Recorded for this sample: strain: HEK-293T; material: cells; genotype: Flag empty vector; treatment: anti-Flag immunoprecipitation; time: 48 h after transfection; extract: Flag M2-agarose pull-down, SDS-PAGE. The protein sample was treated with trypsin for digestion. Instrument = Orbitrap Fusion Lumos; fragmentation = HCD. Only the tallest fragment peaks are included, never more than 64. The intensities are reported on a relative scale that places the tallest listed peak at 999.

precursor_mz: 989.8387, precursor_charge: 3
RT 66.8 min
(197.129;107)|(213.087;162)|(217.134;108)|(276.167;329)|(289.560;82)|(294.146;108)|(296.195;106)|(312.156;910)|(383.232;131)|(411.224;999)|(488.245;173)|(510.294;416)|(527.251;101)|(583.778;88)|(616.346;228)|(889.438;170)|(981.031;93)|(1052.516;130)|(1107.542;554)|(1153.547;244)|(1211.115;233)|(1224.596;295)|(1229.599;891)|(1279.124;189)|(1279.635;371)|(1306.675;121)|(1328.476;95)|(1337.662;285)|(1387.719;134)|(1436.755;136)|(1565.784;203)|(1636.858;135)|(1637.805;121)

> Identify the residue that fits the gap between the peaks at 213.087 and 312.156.
Spacing 99.069 -> valine (V), residue mass 99.068.

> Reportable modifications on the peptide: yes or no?
No.

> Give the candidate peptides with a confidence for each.
DPVVVPFPTMTFAEVLATYGTDKPDTR
Confidence: strong
Also possible: none in contention

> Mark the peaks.
y2+ 276.167, y4+ 488.245, y5+ 616.346, y8+ 889.438, y9+ 1052.516, y10+ 1153.547, y11+ 1224.596, y12+ 1337.662, y13+ 1436.755, y14+ 1565.784, y20++ 1107.542, y22++ 1229.599, y23++ 1279.124, b2+ 213.087, b3+ 312.156, b4+ 411.224, b5+ 510.294, b3-H2O+ 294.146, a4+ 383.232, internal-PV 197.129, internal-PVV 296.195, y23++ M+1 1279.635

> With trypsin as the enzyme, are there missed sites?
None.

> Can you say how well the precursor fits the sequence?
The theoretical m/z is 989.8318, which gives an error of +7.0 ppm.

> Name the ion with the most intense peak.
m/z 411.224 = b4+; the first 4 residues (DPVV), charge 1+.

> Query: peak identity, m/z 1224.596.
At m/z 1224.596 the ion is y11+, which denotes the last 11 residues (ATYGTDKPDTR), charge 1+.